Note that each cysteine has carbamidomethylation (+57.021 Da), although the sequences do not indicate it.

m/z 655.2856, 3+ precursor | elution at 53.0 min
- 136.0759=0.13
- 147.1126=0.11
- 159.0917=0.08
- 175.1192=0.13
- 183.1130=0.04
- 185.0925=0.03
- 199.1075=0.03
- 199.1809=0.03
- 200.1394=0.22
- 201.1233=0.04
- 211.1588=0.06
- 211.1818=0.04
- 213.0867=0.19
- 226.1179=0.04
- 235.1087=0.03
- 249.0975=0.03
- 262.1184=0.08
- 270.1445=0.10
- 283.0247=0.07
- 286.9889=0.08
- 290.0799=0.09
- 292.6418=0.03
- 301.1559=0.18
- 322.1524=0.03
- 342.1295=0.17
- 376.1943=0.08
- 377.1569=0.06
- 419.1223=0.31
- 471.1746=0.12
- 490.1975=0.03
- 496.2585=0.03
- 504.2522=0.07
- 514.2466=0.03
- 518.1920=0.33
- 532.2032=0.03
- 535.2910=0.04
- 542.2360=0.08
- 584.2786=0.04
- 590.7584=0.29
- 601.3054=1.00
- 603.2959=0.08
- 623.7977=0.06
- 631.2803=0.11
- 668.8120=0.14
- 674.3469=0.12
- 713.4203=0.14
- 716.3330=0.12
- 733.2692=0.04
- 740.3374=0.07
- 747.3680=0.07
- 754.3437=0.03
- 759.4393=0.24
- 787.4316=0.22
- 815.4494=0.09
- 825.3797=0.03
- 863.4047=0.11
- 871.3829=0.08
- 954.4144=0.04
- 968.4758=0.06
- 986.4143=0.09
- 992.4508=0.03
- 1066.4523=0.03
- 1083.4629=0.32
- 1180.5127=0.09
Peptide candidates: {"CEEVIPDEEFDPQNSR": "almost certain"}
Formula: C81H122N22O33S; Theoretical neutral mass: 1962.8265 Da; Mass error: +4.3 ppm; Share of listed intensity explained: 43%; Cleavages seen: 11 of 15; From protein: Latent-transforming growth factor beta-binding protein 2 (LTBP2, Q14767); Taxon: Homo sapiens
What each peak is: 175.12 [y1], 290.08 [b2], 292.64 [y5-NH3 2+], 301.16 [y5 2+], 342.13 [int(PDE)], 376.19 [y3], 419.12 [b3], 471.17 [int(PDEE)], 490.20 [a4], 504.25 [y4], 518.19 [b4], 584.28 [y5-NH3], 601.31 [y5], 631.28 [b5], 716.33 [y6], 733.27 [int(PDEEFD)], 863.40 [y7], 992.45 [y8]

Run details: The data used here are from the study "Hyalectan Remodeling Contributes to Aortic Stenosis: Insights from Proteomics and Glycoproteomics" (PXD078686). Origin (species): Homo sapiens. The protease used was trypsin. Spectra were acquired by HCD fragmentation; the instrument was Q Exactive HF.